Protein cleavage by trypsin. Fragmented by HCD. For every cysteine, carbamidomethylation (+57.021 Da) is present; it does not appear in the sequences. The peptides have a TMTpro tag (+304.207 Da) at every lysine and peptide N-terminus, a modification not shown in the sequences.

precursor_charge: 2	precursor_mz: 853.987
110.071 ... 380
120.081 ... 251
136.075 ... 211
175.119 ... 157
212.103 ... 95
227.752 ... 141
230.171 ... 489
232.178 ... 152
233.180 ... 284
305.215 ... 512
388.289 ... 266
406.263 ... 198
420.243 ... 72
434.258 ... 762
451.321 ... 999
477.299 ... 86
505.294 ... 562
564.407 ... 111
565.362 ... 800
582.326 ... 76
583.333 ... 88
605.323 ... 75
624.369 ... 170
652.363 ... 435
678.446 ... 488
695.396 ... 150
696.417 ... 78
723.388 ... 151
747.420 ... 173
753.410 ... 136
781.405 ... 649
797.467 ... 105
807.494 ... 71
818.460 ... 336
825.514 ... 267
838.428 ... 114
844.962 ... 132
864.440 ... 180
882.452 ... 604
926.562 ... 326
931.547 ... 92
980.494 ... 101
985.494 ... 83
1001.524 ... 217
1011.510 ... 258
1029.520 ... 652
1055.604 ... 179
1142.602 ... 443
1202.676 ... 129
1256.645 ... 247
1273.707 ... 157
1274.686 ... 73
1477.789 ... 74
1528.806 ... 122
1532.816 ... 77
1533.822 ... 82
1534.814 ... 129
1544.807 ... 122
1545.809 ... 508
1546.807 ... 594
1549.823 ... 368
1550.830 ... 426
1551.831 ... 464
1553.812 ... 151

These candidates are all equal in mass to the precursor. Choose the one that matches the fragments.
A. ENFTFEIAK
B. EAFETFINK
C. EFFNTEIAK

Selected: B, EAFETFINK. b and y ions matched to peaks: 4 for A, 16 for B and 4 for C.

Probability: 99%
Identified fragments: F immonium = 120.081 | cleaved tag = 305.215 | a1 = 406.263 | b1 = 434.258 | y1 = 451.321 | a2 = 477.299 | b2 = 505.294 | y2 = 565.362 | a3 = 624.369 | b3 = 652.363 | y3 = 678.446 | a4 = 753.410 | b4 = 781.405 | y4 = 825.514 | b5-H2O = 864.440 | b5 = 882.452 | y5 = 926.562 | a6 = 1001.524 | b6-H2O = 1011.510 | b6 = 1029.520 | y6 = 1055.604 | b7 = 1142.602 | y7 = 1202.676 | b8 = 1256.645 | y8 = 1273.707